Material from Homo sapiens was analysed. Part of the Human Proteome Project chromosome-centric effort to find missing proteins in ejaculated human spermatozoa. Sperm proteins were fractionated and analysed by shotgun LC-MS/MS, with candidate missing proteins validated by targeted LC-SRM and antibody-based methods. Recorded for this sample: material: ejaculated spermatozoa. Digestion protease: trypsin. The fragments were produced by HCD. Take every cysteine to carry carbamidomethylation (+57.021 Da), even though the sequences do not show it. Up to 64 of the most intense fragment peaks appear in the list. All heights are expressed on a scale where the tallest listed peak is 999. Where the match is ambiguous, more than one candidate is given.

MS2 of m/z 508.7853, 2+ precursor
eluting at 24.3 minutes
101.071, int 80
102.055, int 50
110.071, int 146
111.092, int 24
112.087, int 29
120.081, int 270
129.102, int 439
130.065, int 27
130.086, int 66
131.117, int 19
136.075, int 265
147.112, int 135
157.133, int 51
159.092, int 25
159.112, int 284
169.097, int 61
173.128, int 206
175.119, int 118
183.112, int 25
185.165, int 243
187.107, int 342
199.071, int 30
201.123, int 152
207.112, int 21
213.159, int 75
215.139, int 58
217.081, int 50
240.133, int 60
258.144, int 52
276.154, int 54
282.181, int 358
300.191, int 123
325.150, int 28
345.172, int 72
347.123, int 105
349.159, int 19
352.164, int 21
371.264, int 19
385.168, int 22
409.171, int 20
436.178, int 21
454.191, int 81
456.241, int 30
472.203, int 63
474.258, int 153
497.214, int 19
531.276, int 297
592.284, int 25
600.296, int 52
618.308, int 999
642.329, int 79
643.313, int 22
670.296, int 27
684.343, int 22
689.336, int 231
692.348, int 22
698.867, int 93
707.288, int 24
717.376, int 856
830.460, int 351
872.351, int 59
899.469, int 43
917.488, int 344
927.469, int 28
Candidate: VSIVSGPTEK, 99%
Modified residues: none
Elemental formula: C44H77N11O16
Error: +1.1 ppm
Matched intensity: 70%
Source protein: Centrosome-associated protein ALMS1 (ALMS1, Q8TCU4)
Protein positions: 1597-1606
Organism: Homo sapiens
Neutral mass: 1015.556 Da
Stretches of unproven order: P7-T8
Identified fragments: 147.112 y1, 276.154 y2, 474.258 y4, 531.276 y5, 618.308 y6, 717.376 y7, 830.460 y8, 917.488 y9, 187.107 b2, 300.191 b3, 129.102 y1-H2O, 130.086 y1-NH3, 258.144 y2-H2O, 456.241 y4-H2O, 600.296 y6-H2O, 169.097 b2-H2O, 282.181 b3-H2O, 159.112 a2, 173.128 SI-CO internal, 183.112 SI-H2O internal, 185.165 IV-CO internal, 201.123 SI internal, 213.159 IV internal, 385.168 GPTE internal, 102.055 immonium E